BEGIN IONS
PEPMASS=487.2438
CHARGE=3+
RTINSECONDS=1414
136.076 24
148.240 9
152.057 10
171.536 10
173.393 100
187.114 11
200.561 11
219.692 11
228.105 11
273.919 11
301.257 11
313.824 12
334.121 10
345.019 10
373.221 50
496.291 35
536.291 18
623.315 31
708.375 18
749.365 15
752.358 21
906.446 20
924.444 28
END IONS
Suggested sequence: RIPEPDESYPTR
Probability: 0.90
Also possible: none
Mods: none
Formula: C63H98N18O22
Precursor mass error: -0.5 ppm
Matched intensity: 53%
Cleavages seen: 5 of 11
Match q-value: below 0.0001
From protein: Protease 2 (ptrB, A0A0D8FYJ7)
Measured neutral mass: 1458.710 Da
Peptide ends: one end was not made by the enzyme
Residues whose order the peaks leave open: R1-E4, P5-D6, P10-R12
Annotation: immonium Y 136.076; y3²⁺ 187.114; y3 373.221; b4 496.291; y4 536.291; y5 623.315; b6 708.375; y6 752.358; b8-H2O 906.446; b8 924.444

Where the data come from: The biological material was derived from Ferrimicrobium acidiphilum DSM 19497. Conditions of this sample: run type: fraction series; strain: DSM 19497; material: cells; fraction: basic reverse phase fraction 04. Protease used: trypsin. Instrument = Orbitrap Fusion; fragmentation = HCD.